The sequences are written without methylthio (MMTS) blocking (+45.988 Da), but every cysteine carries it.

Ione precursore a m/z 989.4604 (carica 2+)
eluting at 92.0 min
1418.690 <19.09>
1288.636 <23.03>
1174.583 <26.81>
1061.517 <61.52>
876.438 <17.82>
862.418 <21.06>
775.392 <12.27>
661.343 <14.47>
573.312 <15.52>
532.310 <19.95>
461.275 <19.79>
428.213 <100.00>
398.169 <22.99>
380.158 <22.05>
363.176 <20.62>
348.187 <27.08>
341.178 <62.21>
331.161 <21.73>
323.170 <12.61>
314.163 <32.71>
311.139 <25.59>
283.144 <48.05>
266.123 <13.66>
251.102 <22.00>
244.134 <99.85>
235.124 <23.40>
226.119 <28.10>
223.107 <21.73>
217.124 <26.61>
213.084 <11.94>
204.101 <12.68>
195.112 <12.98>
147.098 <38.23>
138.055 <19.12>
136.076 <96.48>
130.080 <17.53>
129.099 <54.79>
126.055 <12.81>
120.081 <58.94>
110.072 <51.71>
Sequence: FYSYENLANTNEALNSK
ID confidence: secure, 99%
Lower-ranked matches: none
Modifications: none
Intensity explained: 52%
Bond coverage: 11 of 16
Order taken from the database: F1-Y2, Y4-E5, A8-N9, N15-K17
Marked peaks:
1418.690 <19.09> ?
1288.636 <23.03> y12
1174.583 <26.81> y11
1061.517 <61.52> y10
876.438 <17.82> y8
862.418 <21.06> ?
775.392 <12.27> y7
661.343 <14.47> y6
573.312 <15.52> ?
532.310 <19.95> y5
461.275 <19.79> y4
428.213 <100.00> int(ENLA)
398.169 <22.99> b3
380.158 <22.05> b3-H2O
363.176 <20.62> ?
348.187 <27.08> y3
341.178 <62.21> ?
331.161 <21.73> y3-NH3
323.170 <12.61> ?
314.163 <32.71> ?
311.139 <25.59> b2
283.144 <48.05> a2
266.123 <13.66> ?
251.102 <22.00> int(YS)
244.134 <99.85> ?
235.124 <23.40> ?
226.119 <28.10> ?
223.107 <21.73> int(YS-CO)
217.124 <26.61> ?
213.084 <11.94> ?
204.101 <12.68> ?
195.112 <12.98> ?
147.098 <38.23> ?
138.055 <19.12> ?
136.076 <96.48> Imm-Y
130.080 <17.53> ?
129.099 <54.79> ?
126.055 <12.81> ?
120.081 <58.94> Imm-F
110.072 <51.71> ?

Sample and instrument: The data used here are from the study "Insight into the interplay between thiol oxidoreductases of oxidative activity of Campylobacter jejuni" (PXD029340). The sample was obtained from Campylobacter jejuni subsp. jejuni 81116. The study characterises the oxidative Dsb disulfide-bond system of Campylobacter jejuni, combining structural and biochemical work on two monomeric DsbA proteins. Comparative proteomics of periplasmic extracts compared wild-type cells with a double mutant lacking DsbA1 and C8J_1298, with three biological replicates each, to identify Dsb substrates. Sample details: strain: 81116; genome: CP000814; material: cells; extract: periplasmic proteins (osmotic shock, TCA precipitation); medium: BHI with 5% fetal bovine serum; time: 16-18 h; setting: microaerobic, 37 °C. Digestion enzyme: trypsin. Source instrument: Q Exactive.